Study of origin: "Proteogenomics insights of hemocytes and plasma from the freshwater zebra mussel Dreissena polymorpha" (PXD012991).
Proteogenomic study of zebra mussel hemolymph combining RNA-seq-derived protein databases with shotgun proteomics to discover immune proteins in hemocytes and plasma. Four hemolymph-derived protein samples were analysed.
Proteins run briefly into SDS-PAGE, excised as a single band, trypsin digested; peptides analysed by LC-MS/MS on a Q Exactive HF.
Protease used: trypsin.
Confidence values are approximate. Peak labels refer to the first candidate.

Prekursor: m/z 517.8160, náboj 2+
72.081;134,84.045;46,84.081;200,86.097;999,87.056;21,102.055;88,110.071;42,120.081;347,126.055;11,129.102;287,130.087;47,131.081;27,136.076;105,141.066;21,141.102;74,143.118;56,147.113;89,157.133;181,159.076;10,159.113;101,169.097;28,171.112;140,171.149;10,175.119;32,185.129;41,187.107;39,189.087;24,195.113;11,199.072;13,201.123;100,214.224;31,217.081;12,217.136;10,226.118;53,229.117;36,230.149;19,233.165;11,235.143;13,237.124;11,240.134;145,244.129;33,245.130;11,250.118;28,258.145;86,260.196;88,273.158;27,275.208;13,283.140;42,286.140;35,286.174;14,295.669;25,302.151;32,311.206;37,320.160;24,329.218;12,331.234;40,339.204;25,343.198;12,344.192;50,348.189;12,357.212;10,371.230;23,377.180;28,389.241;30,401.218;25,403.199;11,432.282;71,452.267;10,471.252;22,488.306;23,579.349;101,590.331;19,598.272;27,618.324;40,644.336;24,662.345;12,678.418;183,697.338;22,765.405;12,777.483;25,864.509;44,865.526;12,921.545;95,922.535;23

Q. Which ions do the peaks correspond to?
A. y1 at 147.113, y2 at 260.196, y3 at 331.234, y4 at 432.282, y5 at 579.349, y6 at 678.418, y7 at 777.483, y9 at 921.545, b2 at 171.112, b3 at 258.145, b4 at 357.212, y1-18 at 129.102, y1-17 at 130.087, y9-18(2+) at 452.267, b3-18 at 240.134, b4-18 at 339.204, a2 at 143.118, a3 at 230.149, a4 at 329.218, int AL-28 at 157.133, int SV-28 at 159.113, int SV-18 at 169.097, int AL at 185.129, int SV at 187.107, int GSV-18 at 226.118, int GSV at 244.129, int SVV at 286.174, int FTA-18 at 302.151, int FTA at 320.160, int GSVV at 343.198, int VFT at 348.189, V immonium at 72.081, K-17 immonium at 84.081, L/I immonium at 86.097, F immonium at 120.081, int GSV isotope at 245.130

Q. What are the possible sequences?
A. {"LGSVVFTALK": "99%"}